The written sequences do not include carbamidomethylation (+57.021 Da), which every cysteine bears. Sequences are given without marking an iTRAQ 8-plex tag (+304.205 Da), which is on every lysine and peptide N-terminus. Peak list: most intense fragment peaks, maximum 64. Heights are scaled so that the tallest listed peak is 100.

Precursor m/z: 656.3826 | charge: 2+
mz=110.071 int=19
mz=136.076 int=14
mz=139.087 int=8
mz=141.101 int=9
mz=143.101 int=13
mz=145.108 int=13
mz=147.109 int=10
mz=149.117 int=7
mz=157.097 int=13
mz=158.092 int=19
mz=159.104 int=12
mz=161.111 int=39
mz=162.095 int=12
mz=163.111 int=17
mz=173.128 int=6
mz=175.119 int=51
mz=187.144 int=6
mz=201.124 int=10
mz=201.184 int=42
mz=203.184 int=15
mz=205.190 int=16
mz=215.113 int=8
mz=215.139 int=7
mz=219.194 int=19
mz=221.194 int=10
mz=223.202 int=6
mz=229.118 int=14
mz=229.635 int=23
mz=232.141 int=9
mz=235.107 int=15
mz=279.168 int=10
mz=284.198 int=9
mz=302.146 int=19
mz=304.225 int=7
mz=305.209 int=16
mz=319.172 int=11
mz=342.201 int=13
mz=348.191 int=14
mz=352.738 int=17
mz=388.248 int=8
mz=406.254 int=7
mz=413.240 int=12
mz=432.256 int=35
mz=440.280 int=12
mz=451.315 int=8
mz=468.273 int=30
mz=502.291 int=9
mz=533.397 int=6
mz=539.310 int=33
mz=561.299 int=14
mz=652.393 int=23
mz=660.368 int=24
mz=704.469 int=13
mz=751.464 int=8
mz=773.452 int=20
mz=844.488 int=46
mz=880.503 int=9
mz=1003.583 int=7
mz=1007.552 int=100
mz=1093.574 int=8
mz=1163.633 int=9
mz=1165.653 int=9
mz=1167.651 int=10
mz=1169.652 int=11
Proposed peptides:
  YAIVEISGR (confidence 99%)
Mods: only the fixed ones
Share of listed intensity explained: 40%
Taxon: Phaeodactylum tricornutum
Neutral mass: 1310.751 Da
Marked peaks:
mz=110.071 int=19 ?
mz=136.076 int=14 Y immonium
mz=139.087 int=8 ?
mz=141.101 int=9 ?
mz=143.101 int=13 ?
mz=145.108 int=13 ?
mz=147.109 int=10 ?
mz=149.117 int=7 ?
mz=157.097 int=13 ?
mz=158.092 int=19 y1-NH3
mz=159.104 int=12 ?
mz=161.111 int=39 ?
mz=162.095 int=12 ?
mz=163.111 int=17 ?
mz=173.128 int=6 ?
mz=175.119 int=51 y1
mz=187.144 int=6 ?
mz=201.124 int=10 ?
mz=201.184 int=42 ?
mz=203.184 int=15 ?
mz=205.190 int=16 ?
mz=215.113 int=8 y2-NH3
mz=215.139 int=7 ?
mz=219.194 int=19 ?
mz=221.194 int=10 ?
mz=223.202 int=6 ?
mz=229.118 int=14 ?
mz=229.635 int=23 ?
mz=232.141 int=9 y2
mz=235.107 int=15 ?
mz=279.168 int=10 ?
mz=284.198 int=9 internal-AIV
mz=302.146 int=19 y3-NH3
mz=304.225 int=7 ?
mz=305.209 int=16 ?
mz=319.172 int=11 y3
mz=342.201 int=13 internal-IVE
mz=348.191 int=14 ?
mz=352.738 int=17 ?
mz=388.248 int=8 ?
mz=406.254 int=7 ?
mz=413.240 int=12 internal-AIVE
mz=432.256 int=35 y4
mz=440.280 int=12 a1
mz=451.315 int=8 ?
mz=468.273 int=30 b1
mz=502.291 int=9 ?
mz=533.397 int=6 ?
mz=539.310 int=33 b2
mz=561.299 int=14 y5
mz=652.393 int=23 b3
mz=660.368 int=24 y6
mz=704.469 int=13 ?
mz=751.464 int=8 b4
mz=773.452 int=20 y7
mz=844.488 int=46 y8
mz=880.503 int=9 b5
mz=1003.583 int=7 ?
mz=1007.552 int=100 ?
mz=1093.574 int=8 ?
mz=1163.633 int=9 ?
mz=1165.653 int=9 ?
mz=1167.651 int=10 ?
mz=1169.652 int=11 ?

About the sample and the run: The biological material was derived from Phaeodactylum tricornutum. Trypsin digestion, iTRAQ 8-plex labelling, fractionation, IMAC phosphopeptide enrichment for phospho runs, LC-MS/MS on LTQ Orbitrap Velos or Velos Pro. Sample conditions: material: cells. The digesting enzyme was trypsin. Run on LTQ Orbitrap Velos.